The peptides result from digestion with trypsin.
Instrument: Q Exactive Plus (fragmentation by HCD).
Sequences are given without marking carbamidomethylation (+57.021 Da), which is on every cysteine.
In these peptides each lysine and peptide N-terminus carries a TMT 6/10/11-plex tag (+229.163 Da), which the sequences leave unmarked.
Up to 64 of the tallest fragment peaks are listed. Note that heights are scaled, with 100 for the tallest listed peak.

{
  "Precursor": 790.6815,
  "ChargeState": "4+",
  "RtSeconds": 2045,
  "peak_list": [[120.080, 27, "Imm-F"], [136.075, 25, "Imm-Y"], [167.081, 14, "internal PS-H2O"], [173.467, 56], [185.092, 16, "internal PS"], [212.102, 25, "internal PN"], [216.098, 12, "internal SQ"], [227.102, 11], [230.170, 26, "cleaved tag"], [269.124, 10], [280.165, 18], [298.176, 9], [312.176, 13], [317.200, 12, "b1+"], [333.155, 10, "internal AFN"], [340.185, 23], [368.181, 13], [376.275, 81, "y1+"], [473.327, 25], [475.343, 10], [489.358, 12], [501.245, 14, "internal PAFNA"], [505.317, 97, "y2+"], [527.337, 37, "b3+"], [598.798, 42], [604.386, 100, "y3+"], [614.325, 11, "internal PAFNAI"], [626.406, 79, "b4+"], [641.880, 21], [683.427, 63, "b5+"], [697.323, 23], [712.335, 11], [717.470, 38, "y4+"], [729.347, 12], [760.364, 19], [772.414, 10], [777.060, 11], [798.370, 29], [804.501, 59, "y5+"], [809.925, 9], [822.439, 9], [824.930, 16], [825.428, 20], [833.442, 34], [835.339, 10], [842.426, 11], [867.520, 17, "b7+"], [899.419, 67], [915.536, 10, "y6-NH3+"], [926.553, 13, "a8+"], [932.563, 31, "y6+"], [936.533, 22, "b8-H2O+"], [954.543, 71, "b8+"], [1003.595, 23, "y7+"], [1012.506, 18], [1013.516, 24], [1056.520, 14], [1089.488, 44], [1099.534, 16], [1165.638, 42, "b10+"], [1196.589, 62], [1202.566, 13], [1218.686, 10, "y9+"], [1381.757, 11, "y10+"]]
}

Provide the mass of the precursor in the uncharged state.
That works out to 3158.697 Da: (m/z − 1.00728) × 4.

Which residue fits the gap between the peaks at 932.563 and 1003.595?
The two peaks differ by 71.032; this matches alanine (A), residue mass 71.037.

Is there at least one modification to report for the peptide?
Modifications to report: none.

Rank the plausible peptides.
1. SPLVGPSSPNPAFNAIYSQAQSLVEK (99%)

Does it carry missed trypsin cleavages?
Missed cleavages: none.

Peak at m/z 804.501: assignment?
The peak at m/z 804.501 is assigned to y5+, which represents the last 5 residues (SLVEK), charge 1+.

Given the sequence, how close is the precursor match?
theoretical_mz=790.6827; error=-1.5 ppm.